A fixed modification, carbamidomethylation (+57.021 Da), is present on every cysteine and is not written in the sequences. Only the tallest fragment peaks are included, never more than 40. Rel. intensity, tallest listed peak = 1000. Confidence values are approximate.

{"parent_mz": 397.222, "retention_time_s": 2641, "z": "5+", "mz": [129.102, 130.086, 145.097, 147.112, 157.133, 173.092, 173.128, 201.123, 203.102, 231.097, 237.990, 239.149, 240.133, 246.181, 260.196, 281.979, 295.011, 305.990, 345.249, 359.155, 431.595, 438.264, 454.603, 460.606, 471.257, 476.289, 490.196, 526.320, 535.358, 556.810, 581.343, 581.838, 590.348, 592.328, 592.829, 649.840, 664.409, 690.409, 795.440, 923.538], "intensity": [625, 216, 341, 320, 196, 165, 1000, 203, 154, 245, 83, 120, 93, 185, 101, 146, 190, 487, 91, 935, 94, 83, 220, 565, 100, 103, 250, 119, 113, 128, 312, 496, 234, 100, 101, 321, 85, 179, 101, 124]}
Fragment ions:
y1+	147.112
y2+	260.196
y4+	535.358
y6+	795.440
y7+	923.538
y8++	526.320
y9++	590.348
y10+++	431.595
y11++	690.409
y11+++	460.606
b2+	231.097
b3+	359.155
b4+	490.196
y1-H2O+	129.102
y1-NH3+	130.086
y9-H2O++	581.343
y9-NH3++	581.838
a2+	203.102
internal IS-CO	173.128
internal IS	201.123
Likeliest peptide: TEQMISIQKKMEFKIK
How sure: 0.99
Next best: none in contention
Calculated monoisotopic mass: 1981.0740 Da
Organism: Homo sapiens
Order taken from the database: T1-E2, M11-E12, F13-K14

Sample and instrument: organism=Homo sapiens. Proteins were digested with trypsin. For these spectra the fragmentation method was HCD.